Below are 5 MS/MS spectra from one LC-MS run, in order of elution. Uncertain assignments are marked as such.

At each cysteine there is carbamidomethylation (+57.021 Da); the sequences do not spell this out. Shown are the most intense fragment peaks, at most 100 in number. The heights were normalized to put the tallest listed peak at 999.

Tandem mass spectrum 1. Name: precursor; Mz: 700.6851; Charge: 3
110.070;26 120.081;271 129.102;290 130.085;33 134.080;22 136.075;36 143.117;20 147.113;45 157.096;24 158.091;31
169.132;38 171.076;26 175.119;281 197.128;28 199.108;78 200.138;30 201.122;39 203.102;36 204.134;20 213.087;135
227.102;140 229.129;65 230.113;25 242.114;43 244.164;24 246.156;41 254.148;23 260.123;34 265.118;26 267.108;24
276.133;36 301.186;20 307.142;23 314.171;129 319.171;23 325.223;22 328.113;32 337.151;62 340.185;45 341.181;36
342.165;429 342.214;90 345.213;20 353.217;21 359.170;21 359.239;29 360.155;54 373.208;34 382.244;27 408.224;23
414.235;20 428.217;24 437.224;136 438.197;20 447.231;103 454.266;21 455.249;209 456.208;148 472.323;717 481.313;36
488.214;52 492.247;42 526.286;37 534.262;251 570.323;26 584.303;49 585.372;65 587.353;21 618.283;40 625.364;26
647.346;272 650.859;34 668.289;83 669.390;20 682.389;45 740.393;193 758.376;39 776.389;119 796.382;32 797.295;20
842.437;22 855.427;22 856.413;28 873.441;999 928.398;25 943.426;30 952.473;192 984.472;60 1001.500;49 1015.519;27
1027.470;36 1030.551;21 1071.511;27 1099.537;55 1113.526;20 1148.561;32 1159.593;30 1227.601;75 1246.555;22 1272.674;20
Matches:
1. GVKPVGSDPDFQPELSGAGSR | near certain, 99%
Formula: C90H142N26O32; Residues the ladder does not order: G1-V2, K3-P4, G6-S7, P9-D10, G17-A18, G19-S20
Assignments: 873.441 (y9+) | 129.102 (a2+) | 175.119 (y1+) | 647.346 (y7+) | 120.081 (imm(F)) | 534.262 (y6+) | 740.393 (b8+) | 952.473 (b10+) | 456.208 (internal-PVGSD) | 227.102 (internal-PE) | 437.224 (y9++) | 213.087 (internal-DP) | 776.389 (y8+) | 447.231 (y5+) | 199.108 (internal-PE-CO) | 1227.601 (b12+) | 984.472 (y10-NH3+) | 1099.537 (b11+) | 360.155 (internal-PDF) | 488.214 (internal-PDFQ) | 1001.500 (y10+) | 340.185 (internal-PEL) | 492.247 (y10-H2O++) | 201.122 (internal-LS) | 758.376 (y8-H2O+) | 169.132 (internal-PV-CO) | 341.181 (internal-PVGS) | 276.133 (internal-FQ) | 481.313 (b5+) | 328.113 (internal-DPD) | 1148.561 (y11+) | 158.091 (y1-NH3+) | 197.128 (internal-PV) | 856.413 (y9-NH3+) | 382.244 (b4+) | 625.364 (b7+) | 428.217 (y9-H2O++) | 157.096 (b2+) | 319.171 (y3+) | 254.148 (internal-PVG) | 325.223 (internal-VKP) | 855.427 (y9-H2O+)

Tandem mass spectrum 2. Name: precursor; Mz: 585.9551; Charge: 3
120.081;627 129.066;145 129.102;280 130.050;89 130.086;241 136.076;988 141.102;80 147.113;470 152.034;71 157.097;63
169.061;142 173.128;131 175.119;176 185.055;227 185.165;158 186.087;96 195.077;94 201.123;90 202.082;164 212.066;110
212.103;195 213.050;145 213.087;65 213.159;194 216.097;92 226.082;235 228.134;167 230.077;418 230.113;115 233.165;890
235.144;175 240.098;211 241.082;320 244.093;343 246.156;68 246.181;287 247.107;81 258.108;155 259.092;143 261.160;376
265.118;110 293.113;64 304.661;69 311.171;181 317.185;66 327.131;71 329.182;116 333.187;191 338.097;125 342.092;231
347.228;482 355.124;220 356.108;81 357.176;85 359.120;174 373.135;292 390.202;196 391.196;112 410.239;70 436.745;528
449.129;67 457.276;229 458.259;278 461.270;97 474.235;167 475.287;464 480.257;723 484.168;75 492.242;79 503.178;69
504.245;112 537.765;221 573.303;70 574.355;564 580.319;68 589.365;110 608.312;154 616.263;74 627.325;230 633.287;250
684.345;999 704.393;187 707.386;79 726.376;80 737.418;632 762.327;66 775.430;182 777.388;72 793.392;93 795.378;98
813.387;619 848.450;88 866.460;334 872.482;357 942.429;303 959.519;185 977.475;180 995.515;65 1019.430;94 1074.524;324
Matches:
1. FIENEEQEYVQTVK | near certain, 99%
Formula: C78H118N18O28; Residues the ladder does not order: F1-I2
Assignments: 136.076 (imm(Y)) | 233.165 (a2+) | 737.418 (y6+) | 120.081 (imm(F)) | 574.355 (y5+) | 347.228 (y3+) | 147.113 (y1+) | 475.287 (y4+) | 261.160 (b2+) | 866.460 (y7+) | 373.135 (internal-ENE) | 246.181 (y2+) | 129.102 (y1-H2O+) | 458.259 (y4-NH3+) | 633.287 (b5+) | 130.086 (y1-NH3+) | 457.276 (y4-H2O+) | 355.124 (internal-ENE-H2O) | 390.202 (b3+) | 311.171 (internal-VQT-H2O) | 329.182 (internal-VQT) | 391.196 (internal-YVQ) | 504.245 (b4+) | 1019.430 (b8+) | 848.450 (y7-H2O+) | 357.176 (internal-IEN) | 492.242 (internal-YVQT) | 616.263 (b5-NH3+) | 762.327 (b6+)

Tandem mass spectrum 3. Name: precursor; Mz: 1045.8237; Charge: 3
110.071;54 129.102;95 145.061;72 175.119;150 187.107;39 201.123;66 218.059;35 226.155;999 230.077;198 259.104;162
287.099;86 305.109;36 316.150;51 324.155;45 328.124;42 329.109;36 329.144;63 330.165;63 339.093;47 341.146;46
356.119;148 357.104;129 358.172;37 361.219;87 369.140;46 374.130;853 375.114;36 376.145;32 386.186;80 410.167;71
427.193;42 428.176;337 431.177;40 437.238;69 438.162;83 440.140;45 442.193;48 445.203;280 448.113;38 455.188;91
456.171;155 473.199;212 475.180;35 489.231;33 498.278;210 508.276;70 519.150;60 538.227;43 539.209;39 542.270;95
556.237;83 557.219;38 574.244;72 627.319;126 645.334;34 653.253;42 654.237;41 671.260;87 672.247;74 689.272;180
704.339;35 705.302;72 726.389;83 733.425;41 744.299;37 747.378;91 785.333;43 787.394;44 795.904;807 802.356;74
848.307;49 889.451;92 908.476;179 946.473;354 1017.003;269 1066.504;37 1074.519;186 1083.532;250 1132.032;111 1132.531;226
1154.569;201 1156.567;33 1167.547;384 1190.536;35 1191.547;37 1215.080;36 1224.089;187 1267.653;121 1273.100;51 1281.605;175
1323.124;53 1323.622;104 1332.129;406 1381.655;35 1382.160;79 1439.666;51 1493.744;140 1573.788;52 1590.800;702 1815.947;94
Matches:
1. SGNDVTDIADDGCPKPPEIAHGYVEHSVR | near certain, 99%
Formula: C132H203N39O48S; Residues the ladder does not order: S1-G2, G12-C13, P14-K15, P17-E18, S27-V28
Assignments: 226.155 (internal-PK) | 374.130 (b4+) | 795.904 (y14++) | 1590.800 (y14+) | 1332.129 (y24++) | 1167.547 (y21++) | 946.473 (y8+) | 445.203 (a5+) | 1017.003 (y18++) | 1083.532 (y9+) | 1132.531 (y20++ isotope) | 473.199 (b5+) | 498.278 (y4+) | 1154.569 (y10+) | 230.077 (internal-ND) | 1224.089 (y22++) | 1074.519 (y19++) | 689.272 (b7+) | 908.476 (y16++) | 1281.605 (y23++) | 259.104 (b3+) | 456.171 (b5-NH3+) | 175.119 (y1+) | 356.119 (b4-H2O+) | 1493.744 (y13+) | 357.104 (b4-NH3+) | 627.319 (y5+) | 1267.653 (y11+) | 1132.032 (y20++) | 1323.622 (y24-NH3++) | 542.270 (y9++) | 1815.947 (y16+) | 889.451 (y7+) | 747.378 (y13++) | 455.188 (b5-H2O+) | 671.260 (b7-H2O+) | 361.219 (y3+) | 287.099 (internal-GND) | 726.389 (y6+) | 556.237 (b6-H2O+) | 386.186 (internal-CPK) | 1382.160 (y25++ isotope) | 802.356 (b8+) | 672.247 (b7-NH3+) | 574.244 (b6+) | 145.061 (b2+) | 508.276 (internal-PPEIA) | 437.238 (internal-PPEI) | 201.123 (internal-VT) | 330.165 (internal-TDI) | 329.144 (internal-NDV) | 110.071 (imm(H)) | 1323.124 (y24-H2O++) | 1273.100 (y23-NH3++) | 316.150 (internal-DVT) | 324.155 (internal-PPE) | 787.394 (y14-NH3++) | 785.333 (b8-NH3+) | 431.177 (internal-DVTD) | 187.107 (internal-SV) | 557.219 (b6-NH3+) | 448.113 (internal-DDGC) | 1066.504 (y9-NH3+) | 1215.080 (y22-H2O++) | 1381.655 (y25++) | 218.059 (internal-GC) | 645.334 (internal-PPEIAH)

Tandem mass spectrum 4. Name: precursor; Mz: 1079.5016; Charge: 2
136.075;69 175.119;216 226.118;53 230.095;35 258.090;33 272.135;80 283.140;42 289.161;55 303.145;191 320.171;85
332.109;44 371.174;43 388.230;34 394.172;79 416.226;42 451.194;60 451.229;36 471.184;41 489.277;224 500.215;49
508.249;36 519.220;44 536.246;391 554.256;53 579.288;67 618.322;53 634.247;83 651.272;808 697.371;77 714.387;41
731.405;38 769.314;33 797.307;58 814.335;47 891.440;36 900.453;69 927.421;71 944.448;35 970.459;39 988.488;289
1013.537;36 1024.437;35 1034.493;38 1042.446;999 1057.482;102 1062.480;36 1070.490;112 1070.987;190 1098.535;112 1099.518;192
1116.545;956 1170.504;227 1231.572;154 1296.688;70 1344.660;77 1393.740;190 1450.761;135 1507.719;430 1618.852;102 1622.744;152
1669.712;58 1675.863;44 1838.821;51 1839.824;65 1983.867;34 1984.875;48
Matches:
1. YRTDDYLDQPCLETVNR | near certain, 99%
Formula: C91H140N26O33S; Residues the ladder does not order: Y1-R2, T3-D4
Assignments: 1042.446 (b8+) | 1116.545 (y9+) | 651.272 (b5+) | 1507.719 (y12+) | 536.246 (b4+) | 988.488 (y8+) | 1170.504 (b9+) | 489.277 (y4+) | 175.119 (y1+) | 1099.518 (y9-NH3+) | 303.145 (b2-NH3+) | 1070.987 (parent-NH3++) | 1231.572 (y10+) | 1622.744 (y13+) | 1070.490 (parent-H2O++) | 1098.535 (y9-H2O+) | 320.171 (b2+) | 634.247 (b5-NH3+) | 272.135 (y2-NH3+) | 1344.660 (y11+) | 927.421 (b7+) | 136.075 (imm(Y)) | 1839.824 (y15+ isotope) | 1669.712 (b13+) | 797.307 (b6-NH3+) | 289.161 (y2+) | 226.118 (internal-QP) | 618.322 (y5+) | 1838.821 (y15+) | 500.215 (internal-PCLE) | 1984.875 (b16+ isotope) | 814.335 (b6+) | 332.109 (internal-TDD) | 519.220 (b4-NH3+) | 371.174 (internal-PCL) | 731.405 (y6+) | 508.249 (a4+) | 891.440 (y7+) | 230.095 (internal-PC-CO) | 1024.437 (b8-H2O+) | 388.230 (y3+) | 1983.867 (b16+) | 258.090 (internal-PC)

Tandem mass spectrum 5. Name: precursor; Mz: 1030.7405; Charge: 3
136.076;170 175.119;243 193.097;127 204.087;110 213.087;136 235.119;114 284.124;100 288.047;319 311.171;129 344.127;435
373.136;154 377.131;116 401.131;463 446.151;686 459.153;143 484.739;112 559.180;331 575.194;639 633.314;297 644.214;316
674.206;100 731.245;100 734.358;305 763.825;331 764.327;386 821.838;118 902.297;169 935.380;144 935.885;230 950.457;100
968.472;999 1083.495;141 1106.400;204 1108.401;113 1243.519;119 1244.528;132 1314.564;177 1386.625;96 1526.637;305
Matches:
1. [Carbamyl]-QLCECSGN[Deamidated]IDPMDPDACDPHTGQCLR | toss-up, 40%
2. [Carbamyl]-QLCECSGNIDPMDPDACDPHTGQCLR at M+1 | long shot, 35%
3. [Carbamyl]-Q[Deamidated]LCECSGNIDPMDPDACDPHTGQCLR | long shot, 15%
Assignments for the leading candidate: 968.472 (y8+) | 344.127 (internal-DPM) | 764.327 (y13++ isotope) | 559.180 (internal-PDACD) | 763.825 (y13++) | 734.358 (y6+) | 1526.637 (y13+) | 633.314 (y5+) | 175.119 (y1+) | 935.885 (y16++ isotope) | 1314.564 (y11+) | 935.380 (y16++) | 459.153 (internal-DPMD) | 1083.495 (y9+) | 1244.528 (y10+ isotope) | 1243.519 (y10+) | 484.739 (y8++) | 950.457 (y8-H2O+) | 284.124 (internal-PDA)

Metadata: The analysed material came from Homo sapiens. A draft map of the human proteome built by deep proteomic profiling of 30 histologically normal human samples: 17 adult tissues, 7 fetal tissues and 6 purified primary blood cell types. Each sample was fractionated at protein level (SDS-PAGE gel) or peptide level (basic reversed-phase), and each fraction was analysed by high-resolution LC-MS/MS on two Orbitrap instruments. Sample conditions: clinical group: histologically normal; time: adult; material: gallbladder; extract: basic reversed-phase peptide fractionation; method: basic reversed-phase fractionation, LTQ Orbitrap Elite; fraction: 24. The technique used to fragment the peptides was HCD.